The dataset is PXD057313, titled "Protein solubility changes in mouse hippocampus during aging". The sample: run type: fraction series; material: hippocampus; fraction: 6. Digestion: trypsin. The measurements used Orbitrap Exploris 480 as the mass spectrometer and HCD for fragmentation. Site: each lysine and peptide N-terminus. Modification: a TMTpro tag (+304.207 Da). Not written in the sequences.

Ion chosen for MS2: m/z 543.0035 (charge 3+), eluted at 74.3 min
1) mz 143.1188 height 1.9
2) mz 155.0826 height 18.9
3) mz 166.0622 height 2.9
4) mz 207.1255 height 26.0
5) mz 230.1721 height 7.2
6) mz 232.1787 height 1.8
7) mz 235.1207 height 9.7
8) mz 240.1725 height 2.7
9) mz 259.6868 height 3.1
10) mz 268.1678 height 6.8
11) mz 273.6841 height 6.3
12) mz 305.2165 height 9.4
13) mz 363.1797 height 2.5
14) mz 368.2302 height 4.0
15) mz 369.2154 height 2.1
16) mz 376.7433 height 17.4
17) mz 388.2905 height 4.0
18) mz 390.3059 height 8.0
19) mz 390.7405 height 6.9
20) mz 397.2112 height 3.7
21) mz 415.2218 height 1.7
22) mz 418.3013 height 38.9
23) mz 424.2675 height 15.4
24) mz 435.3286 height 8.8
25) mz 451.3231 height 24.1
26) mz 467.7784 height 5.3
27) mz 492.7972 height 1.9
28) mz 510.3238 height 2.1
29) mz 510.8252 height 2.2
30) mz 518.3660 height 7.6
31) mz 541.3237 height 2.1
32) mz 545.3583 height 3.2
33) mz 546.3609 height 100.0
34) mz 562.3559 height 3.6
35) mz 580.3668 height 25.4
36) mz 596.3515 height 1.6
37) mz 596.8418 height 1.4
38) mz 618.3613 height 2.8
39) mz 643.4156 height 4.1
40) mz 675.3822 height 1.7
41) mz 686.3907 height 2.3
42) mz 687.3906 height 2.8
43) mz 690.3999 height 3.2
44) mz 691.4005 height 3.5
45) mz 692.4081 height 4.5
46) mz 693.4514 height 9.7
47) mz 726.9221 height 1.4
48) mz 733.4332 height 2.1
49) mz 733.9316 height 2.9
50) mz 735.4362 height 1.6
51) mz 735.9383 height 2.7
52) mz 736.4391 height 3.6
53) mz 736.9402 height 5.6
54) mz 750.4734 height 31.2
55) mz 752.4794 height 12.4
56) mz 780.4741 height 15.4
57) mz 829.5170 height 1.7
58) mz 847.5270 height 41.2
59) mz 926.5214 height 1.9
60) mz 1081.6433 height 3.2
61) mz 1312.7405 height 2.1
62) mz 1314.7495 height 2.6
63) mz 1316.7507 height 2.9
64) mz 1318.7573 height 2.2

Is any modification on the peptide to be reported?
No, there is none to report.

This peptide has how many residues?
A total of 9 residues.

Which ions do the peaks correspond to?
y1 +K	451.3231
y2 +E	580.3668
y3 +L	693.4514
y4 +G	750.4734
y5 +P	847.5270
y5++	424.2675
y6++ +H	492.7972
y7 +P	1081.6433
y7++	541.3237
b1 +L	418.3013
b2 +Q	546.3609
b3 +P	643.4156
b4 +H	780.4741
b4++	390.7405
b6++ +PG	467.7784
y2-H2O	562.3559
y5-H2O	829.5170
y8-H2O++	596.3515
y8-NH3++	596.8418
a1	390.3059
a2	518.3660
a4	752.4794
internal-PG	155.0826
internal-PH-CO	207.1255
internal-PH	235.1207
internal-PGL	268.1678
internal-QPH	363.1797
internal-PGLE	397.2112
cleaved tag	305.2165

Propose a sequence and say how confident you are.
1) LQPHPGLEK - 99%

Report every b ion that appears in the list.
b1, b2, b3, b4 and b6.